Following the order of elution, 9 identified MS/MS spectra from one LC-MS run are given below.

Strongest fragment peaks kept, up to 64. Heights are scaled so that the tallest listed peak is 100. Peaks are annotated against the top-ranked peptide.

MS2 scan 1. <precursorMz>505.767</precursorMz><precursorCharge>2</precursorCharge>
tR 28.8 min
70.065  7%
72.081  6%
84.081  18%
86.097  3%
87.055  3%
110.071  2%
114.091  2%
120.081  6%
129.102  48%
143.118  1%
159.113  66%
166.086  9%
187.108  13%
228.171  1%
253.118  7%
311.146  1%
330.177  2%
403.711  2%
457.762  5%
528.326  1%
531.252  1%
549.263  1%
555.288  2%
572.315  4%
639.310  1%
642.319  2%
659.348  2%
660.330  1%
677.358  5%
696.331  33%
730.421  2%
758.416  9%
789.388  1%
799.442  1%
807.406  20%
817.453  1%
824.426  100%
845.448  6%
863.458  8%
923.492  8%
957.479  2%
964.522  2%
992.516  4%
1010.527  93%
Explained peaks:
imm V: 72.081
imm K-NH3: 84.081
imm F: 120.081
a_2: 159.113
y_1: 166.086
b_2: 187.108
internal-VK: 228.171
y_2: 253.118
y_7-H2O++: 403.711
b_5: 528.326
y_5: 639.310
y_6: 696.331
a_7: 730.421
b_7: 758.416
y_7-NH3: 807.406
a_8: 817.453
y_7: 824.426
b_8: 845.448
y_8: 923.492
precursor: 1010.527
Likeliest peptide: SVKGRTESF (very strong)

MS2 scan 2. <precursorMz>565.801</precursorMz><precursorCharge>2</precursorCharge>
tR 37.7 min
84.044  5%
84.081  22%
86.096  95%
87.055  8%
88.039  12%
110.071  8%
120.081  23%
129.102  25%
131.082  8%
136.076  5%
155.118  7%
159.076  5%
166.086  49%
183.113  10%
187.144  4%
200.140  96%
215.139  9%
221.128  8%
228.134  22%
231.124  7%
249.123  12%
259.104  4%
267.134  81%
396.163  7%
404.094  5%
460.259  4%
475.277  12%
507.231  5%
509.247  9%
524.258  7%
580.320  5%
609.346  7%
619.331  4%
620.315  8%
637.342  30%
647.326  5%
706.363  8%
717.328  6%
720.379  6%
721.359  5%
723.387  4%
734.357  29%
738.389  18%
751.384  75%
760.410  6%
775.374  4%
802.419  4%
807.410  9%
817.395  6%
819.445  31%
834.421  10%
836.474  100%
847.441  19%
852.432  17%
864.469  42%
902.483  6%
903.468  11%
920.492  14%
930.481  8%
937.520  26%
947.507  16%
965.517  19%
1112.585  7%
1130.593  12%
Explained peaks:
imm K-NH3: 84.081
imm L/I: 86.096
a_1: 87.055
imm H: 110.071
imm F: 120.081
y_1: 166.086
internal-IT-CO: 187.144
a_2: 200.140
internal-IT: 215.139
b_2: 228.134
y_2-H2O: 249.123
internal-SGN: 259.104
y_2: 267.134
internal-HSGN: 396.163
b_4-H2O: 475.277
b_5: 580.320
a_6: 609.346
b_6-H2O: 619.331
b_6-NH3: 620.315
b_6: 637.342
a_7: 723.387
b_7-NH3: 734.357
b_7: 751.384
y_7: 775.374
a_8: 836.474
b_8-NH3: 847.441
b_8: 864.469
y_8: 903.468
a_9: 937.520
b_9-H2O: 947.507
b_9: 965.517
precursor: 1130.593
Likeliest peptide: NIKHSGNITF (very strong)

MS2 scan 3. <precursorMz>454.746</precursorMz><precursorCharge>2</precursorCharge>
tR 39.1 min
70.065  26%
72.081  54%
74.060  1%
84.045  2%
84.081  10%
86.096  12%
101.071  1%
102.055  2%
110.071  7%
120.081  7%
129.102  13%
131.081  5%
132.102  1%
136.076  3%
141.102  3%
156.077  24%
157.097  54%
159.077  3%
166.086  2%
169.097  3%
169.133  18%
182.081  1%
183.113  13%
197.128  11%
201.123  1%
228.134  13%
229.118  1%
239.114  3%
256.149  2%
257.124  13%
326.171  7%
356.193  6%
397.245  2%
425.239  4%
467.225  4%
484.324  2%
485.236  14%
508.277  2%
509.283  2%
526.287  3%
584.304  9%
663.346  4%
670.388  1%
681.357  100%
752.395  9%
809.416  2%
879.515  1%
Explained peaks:
imm P: 70.065
imm V: 72.081
imm T: 74.060
imm E-H2O: 84.045
imm E: 102.055
imm H: 110.071
a_2: 129.102
internal-AP-CO: 141.102
y_1: 156.077
b_2: 157.097
internal-AP: 169.097
internal-PV-CO: 169.133
internal-VT-H2O: 183.113
internal-PV: 197.128
internal-VT: 201.123
b_3: 228.134
internal-VE: 229.118
y_2-H2O: 239.114
y_2: 257.124
internal-PVE: 326.171
y_3: 356.193
internal-PVEV: 425.239
y_4-H2O: 467.225
y_4: 485.236
internal-PVEVT: 526.287
y_5: 584.304
y_6-H2O: 663.346
y_6: 681.357
y_7: 752.395
y_8: 809.416
Likeliest peptide: VGAPVEVTH (very strong)

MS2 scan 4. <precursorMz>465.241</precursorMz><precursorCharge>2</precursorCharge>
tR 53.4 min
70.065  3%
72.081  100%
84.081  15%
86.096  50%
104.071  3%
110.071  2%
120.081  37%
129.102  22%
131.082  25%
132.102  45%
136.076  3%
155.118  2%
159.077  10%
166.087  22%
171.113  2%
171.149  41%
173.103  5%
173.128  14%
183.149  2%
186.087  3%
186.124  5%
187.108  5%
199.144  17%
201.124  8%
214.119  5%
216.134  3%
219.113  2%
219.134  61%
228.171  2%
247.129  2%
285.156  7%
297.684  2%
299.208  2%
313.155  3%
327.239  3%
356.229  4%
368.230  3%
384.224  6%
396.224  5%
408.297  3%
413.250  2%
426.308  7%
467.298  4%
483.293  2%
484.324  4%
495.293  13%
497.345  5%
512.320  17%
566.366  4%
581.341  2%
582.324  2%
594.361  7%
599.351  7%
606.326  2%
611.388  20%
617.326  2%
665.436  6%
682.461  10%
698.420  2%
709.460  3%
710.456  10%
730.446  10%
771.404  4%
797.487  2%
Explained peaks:
imm V: 72.081
imm K-NH3: 84.081
imm F: 120.081
a_2: 131.082
b_2: 159.077
y_1: 166.087
y_2: 313.155
b_7: 617.326
y_7: 771.404
Likeliest peptide: SASKVGSFF (strong)
Probably mixed in: VVKVANVSL, 2+, precursor 464.80. Ions: y_1 132.102, b_2 199.144, y_2 219.134, b_3 327.239, b_4 426.308, b_5 497.345, b_6 611.388, b_7 710.456, y_7 730.446, b_8 797.487

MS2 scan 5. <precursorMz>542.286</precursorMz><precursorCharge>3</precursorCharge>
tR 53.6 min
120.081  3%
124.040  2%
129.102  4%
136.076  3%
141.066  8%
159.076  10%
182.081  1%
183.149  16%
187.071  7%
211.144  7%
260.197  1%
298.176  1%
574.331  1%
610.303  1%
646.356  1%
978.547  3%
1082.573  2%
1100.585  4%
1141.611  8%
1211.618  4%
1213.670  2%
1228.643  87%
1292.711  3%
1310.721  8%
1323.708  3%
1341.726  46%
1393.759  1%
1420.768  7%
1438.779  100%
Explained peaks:
imm F: 120.081
imm Y: 136.076
a_2: 159.076
internal-PL-CO: 183.149
b_2: 187.071
internal-PL: 211.144
internal-PLS: 298.176
y_5: 574.331
y_8: 978.547
y_9: 1141.611
y_10-NH3: 1211.618
y_10: 1228.643
y_11-H2O: 1323.708
y_11: 1341.726
y_12-H2O: 1420.768
y_12: 1438.779
Likeliest peptide: GEPLSYTRFSLARQ (strong)

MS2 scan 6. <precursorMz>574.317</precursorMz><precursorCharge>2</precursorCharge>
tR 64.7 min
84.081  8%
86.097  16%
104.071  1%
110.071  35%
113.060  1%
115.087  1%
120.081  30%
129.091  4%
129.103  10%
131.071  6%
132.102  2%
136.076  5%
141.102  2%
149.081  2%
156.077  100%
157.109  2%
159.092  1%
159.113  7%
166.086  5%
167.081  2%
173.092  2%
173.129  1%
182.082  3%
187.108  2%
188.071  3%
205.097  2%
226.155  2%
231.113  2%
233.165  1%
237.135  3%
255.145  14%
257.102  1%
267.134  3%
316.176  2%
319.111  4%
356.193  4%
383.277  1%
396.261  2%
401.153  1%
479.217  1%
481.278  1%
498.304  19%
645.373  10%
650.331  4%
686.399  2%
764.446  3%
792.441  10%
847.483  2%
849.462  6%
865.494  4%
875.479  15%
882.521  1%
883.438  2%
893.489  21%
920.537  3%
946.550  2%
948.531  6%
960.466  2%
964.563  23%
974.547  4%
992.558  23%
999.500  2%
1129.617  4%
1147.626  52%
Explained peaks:
imm L/I: 86.097
imm H: 110.071
imm F: 120.081
y_1: 156.077
y_2-H2O: 237.135
y_2: 255.145
y_3: 356.193
b_3: 383.277
b_4-NH3: 481.278
b_4: 498.304
b_5: 645.373
y_5: 650.331
a_6: 764.446
b_6: 792.441
a_7: 865.494
b_7-H2O: 875.479
b_7: 893.489
a_8: 964.563
b_8-H2O: 974.547
b_8: 992.558
precursor: 1147.626
Likeliest peptide: RIIDFFTVH (very strong)

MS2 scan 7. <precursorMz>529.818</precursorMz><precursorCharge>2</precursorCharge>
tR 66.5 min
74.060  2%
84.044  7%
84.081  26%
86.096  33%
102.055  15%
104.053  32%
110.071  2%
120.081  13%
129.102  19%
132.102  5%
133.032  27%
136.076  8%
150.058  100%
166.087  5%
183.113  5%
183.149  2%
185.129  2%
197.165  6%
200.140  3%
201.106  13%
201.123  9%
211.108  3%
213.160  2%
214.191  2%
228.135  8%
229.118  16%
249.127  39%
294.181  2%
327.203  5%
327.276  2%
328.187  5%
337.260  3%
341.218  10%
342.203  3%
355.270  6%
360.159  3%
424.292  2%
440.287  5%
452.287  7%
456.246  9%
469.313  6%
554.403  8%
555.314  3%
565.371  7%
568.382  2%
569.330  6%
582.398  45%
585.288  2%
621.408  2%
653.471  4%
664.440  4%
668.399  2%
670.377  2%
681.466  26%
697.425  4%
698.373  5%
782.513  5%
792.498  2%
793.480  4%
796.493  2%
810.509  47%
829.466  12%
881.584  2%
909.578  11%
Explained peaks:
imm E-H2O: 84.044
imm K-NH3: 84.081
imm L/I: 86.096
imm E: 102.055
imm M: 104.053
y_1: 150.058
internal-IN-CO: 200.140
internal-VE-CO: 201.123
internal-VE-H2O: 211.108
internal-IV: 213.160
a_2: 214.191
internal-IN: 228.135
internal-VE: 229.118
y_2: 249.127
internal-NIV: 327.203
a_3: 327.276
internal-VEV: 328.187
b_3-H2O: 337.260
internal-IIN: 341.218
internal-IVE: 342.203
b_3: 355.270
y_3-H2O: 360.159
internal-INIV: 440.287
b_4-NH3: 452.287
internal-NIVE: 456.246
b_4: 469.313
a_5: 554.403
b_5-NH3: 565.371
b_5: 582.398
a_6: 653.471
b_6-NH3: 664.440
b_6: 681.466
a_7: 782.513
b_7-H2O: 792.498
b_7-NH3: 793.480
b_7: 810.509
a_8: 881.584
b_8: 909.578
Likeliest peptide: KIINIVEVM (very strong)

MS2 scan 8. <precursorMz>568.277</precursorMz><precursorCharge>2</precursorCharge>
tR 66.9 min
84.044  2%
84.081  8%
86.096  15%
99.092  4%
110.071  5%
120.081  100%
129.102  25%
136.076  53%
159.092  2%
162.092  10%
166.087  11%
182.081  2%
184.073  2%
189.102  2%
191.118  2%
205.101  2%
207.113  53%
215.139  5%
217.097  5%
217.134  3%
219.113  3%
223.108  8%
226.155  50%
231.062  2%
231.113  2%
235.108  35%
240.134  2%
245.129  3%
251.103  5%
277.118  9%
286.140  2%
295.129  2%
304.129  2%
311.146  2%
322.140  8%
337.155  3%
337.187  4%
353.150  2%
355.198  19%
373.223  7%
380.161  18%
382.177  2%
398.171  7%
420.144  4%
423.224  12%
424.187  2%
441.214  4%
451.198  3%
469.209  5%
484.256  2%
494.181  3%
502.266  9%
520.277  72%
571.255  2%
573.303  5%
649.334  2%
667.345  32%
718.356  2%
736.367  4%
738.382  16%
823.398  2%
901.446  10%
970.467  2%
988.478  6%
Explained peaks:
imm E-H2O: 84.044
imm K-NH3: 84.081
imm F: 120.081
imm Y: 136.076
y_1: 166.087
internal-AF-CO: 191.118
a_2: 207.113
b_2-H2O: 217.097
internal-FP-CO: 217.134
internal-AF: 219.113
internal-SY-CO: 223.108
internal-PK: 226.155
b_2: 235.108
internal-FP: 245.129
internal-SY: 251.103
y_2-H2O: 277.118
y_2: 295.129
internal-SYA-H2O: 304.129
internal-SYA: 322.140
internal-PKE-H2O: 337.187
internal-PKE: 355.198
internal-FPK: 373.223
b_3-H2O: 380.161
internal-YAF: 382.177
b_3: 398.171
y_3: 423.224
a_4: 441.214
b_4-H2O: 451.198
b_4: 469.209
y_4-H2O: 502.266
y_4: 520.277
y_5-H2O: 649.334
y_5: 667.345
y_6: 738.382
y_7: 901.446
b_8: 970.467
y_8: 988.478
Likeliest peptide: FSYAFPKEF (very strong)

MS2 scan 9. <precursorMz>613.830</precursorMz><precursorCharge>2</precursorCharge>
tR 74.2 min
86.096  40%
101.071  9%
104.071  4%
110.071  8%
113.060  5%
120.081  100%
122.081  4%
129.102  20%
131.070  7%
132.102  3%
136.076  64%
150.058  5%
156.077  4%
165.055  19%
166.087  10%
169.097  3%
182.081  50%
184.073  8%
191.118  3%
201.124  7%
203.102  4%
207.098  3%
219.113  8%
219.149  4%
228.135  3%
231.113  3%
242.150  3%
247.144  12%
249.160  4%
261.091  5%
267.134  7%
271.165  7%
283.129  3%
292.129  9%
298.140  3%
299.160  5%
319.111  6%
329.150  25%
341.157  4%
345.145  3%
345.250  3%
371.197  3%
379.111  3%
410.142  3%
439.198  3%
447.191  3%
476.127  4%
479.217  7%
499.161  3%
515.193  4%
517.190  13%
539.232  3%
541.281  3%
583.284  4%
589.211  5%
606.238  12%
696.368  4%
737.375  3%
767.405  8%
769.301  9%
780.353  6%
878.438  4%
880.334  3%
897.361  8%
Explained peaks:
imm L/I: 86.096
imm Q: 101.071
imm H: 110.071
imm F: 120.081
y_1: 156.077
a_2: 191.118
b_2: 219.113
y_4: 341.157
y_6: 583.284
y_7: 696.368
y_8: 767.405
y_9-NH3: 878.438
Likeliest peptide: FAIQALLEAGGH (very strong)

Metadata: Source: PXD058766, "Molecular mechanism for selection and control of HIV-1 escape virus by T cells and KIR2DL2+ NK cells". The study covers Homo sapiens and Human immunodeficiency virus 1. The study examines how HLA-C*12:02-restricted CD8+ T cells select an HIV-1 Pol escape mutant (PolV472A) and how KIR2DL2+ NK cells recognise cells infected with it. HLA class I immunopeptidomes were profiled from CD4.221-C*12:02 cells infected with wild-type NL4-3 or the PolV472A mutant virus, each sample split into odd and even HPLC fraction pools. Conditions of this sample: strain: CD4.221-C*12:02; material: B lymphoblastoid cells; treatment: HIV-1 NL4-3 PolV472A infection; genotype: virus Pol V472A mutant; time: 3 days post infection; extract: HLA class I peptides (W6/32 immunoprecipitation); fraction: even fraction pool. Enzyme field: none; sample not digested. The measurements were made on Q Exactive HF.